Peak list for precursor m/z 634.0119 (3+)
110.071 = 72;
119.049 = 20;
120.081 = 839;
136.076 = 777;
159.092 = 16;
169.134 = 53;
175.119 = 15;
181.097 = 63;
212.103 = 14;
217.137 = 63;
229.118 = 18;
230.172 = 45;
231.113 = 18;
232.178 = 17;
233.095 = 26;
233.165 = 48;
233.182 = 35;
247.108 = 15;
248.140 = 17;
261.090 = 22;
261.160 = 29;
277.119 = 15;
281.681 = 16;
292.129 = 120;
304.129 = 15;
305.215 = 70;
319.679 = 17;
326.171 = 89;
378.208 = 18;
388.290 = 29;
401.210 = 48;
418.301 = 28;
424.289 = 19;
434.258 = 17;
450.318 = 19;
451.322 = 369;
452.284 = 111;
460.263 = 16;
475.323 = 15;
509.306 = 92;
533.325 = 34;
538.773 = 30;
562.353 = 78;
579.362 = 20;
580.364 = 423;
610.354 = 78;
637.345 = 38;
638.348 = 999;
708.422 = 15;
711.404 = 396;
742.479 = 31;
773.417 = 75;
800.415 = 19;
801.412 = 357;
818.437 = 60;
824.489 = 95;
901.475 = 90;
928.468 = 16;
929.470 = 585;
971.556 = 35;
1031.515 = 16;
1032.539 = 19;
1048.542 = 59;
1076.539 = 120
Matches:
1. [TMTpro]-FGEYQFLMEK[TMTpro] 99%
PTMs: a TMTpro tag on the N-terminus and a TMTpro tag on K10
Calculated mass: 1899.0098 Da
Explained intensity: 84%
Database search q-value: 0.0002
Order taken from the database: none
Labelled peaks: 120.08 (immonium F), 136.08 (immonium Y), 233.10 (ME-CO internal), 233.17 (FL-CO internal), 261.09 (ME internal), 261.16 (FL internal), 281.68 (y2-H2O^2), 292.13 (YQ internal), 305.22 (cleaved tag), 424.29 (a1), 451.32 (y1), 452.28 (b1), 509.31 (b2), 562.35 (y2-H2O), 580.36 (y2), 610.35 (a3), 638.35 (b3), 711.40 (y3), 773.42 (a4), 801.41 (b4), 824.49 (y4), 901.48 (a5), 929.47 (b5), 971.56 (y5), 1048.54 (a6), 1076.54 (b6)

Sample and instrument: Species sampled: Homo sapiens. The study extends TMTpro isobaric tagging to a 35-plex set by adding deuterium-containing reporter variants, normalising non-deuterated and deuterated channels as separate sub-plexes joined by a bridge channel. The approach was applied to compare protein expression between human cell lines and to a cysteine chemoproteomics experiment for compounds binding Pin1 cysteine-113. Sample conditions: material: cells. Cleavage enzyme: trypsin. These are HCD spectra.